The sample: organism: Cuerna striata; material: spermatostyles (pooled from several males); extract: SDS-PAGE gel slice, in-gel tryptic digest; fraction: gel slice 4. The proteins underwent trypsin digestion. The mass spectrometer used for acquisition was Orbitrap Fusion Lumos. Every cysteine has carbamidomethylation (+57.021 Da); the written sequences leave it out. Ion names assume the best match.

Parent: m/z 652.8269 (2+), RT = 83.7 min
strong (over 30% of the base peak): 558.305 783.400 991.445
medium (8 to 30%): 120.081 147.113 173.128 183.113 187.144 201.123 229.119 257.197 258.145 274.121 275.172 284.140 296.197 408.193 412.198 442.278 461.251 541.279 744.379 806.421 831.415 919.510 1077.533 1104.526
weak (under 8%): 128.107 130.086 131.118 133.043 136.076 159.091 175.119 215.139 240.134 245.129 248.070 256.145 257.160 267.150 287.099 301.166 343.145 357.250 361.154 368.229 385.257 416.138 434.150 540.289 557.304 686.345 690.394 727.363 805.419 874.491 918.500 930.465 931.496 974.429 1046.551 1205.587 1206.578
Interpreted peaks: 130.09 is y1-NH3 | 133.04 is C(cam) immonium | 147.11 is y1 | 159.09 is W immonium | 173.13 is a2 | 183.11 is b2-H2O | 187.14 is internal TI-CO | 201.12 is b2 | 215.14 is internal TI | 248.07 is internal CS | 256.15 is internal WP-CO | 257.16 is y2-H2O | 258.15 is y2-NH3 | 274.12 is internal IC | 275.17 is y2 | 284.14 is internal WP | 296.20 is b3-H2O | 343.15 is internal ICS-H2O | 361.15 is internal ICS | 412.20 is internal PWQ | 416.14 is internal CSW-H2O | 434.15 is internal CSW | 461.25 is y3 | 540.29 is y4-H2O | 541.28 is y4-NH3 | 558.31 is y4 | 727.36 is y5-NH3 | 744.38 is y5 | 831.42 is y6 | 991.45 is y7 | 1104.53 is y8 | 1205.59 is y9
Potential peptides:
1. VTICSWPWQK (0.99)
Modified residues: only the fixed ones | Precursor error: +0.7 ppm | Matched intensity: 66% | From protein: Uncharacterized protein (g.30819, A0A1B6GB43)